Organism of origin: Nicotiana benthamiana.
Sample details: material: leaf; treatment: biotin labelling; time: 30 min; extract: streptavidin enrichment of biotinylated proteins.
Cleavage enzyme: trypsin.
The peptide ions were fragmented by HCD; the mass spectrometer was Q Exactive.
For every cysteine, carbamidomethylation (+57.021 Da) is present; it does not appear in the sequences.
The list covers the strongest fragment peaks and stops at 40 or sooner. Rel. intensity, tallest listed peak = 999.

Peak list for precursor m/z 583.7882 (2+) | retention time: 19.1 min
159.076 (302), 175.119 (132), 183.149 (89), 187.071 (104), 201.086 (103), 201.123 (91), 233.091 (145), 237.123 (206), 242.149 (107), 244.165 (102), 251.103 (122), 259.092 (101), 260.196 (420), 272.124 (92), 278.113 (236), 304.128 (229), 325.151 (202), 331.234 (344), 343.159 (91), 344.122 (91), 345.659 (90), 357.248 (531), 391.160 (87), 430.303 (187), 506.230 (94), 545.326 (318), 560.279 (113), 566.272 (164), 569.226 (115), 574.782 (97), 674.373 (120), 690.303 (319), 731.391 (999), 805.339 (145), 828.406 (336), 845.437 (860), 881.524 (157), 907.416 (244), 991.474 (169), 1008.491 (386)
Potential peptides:
- GTYNGEDVAIK (prob. 99%)
PTMs: none
Intensity explained: 58%
Cleavages seen: 8 of 10
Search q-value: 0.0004
Measured neutral mass: 1165.562 Da
Order taken from the database: G1-T2, I10-K11
Interpreted peaks: y2 260.20, y3 331.23, y4 430.30, y5 545.33, y6 674.37, y7 731.39, y8 845.44, y9 1008.49, b2 159.08, y8-NH3 828.41, y9-NH3 991.47, b3-H2O 304.13, precursor-H2O++ 574.78, int GE 187.07, int YN 278.11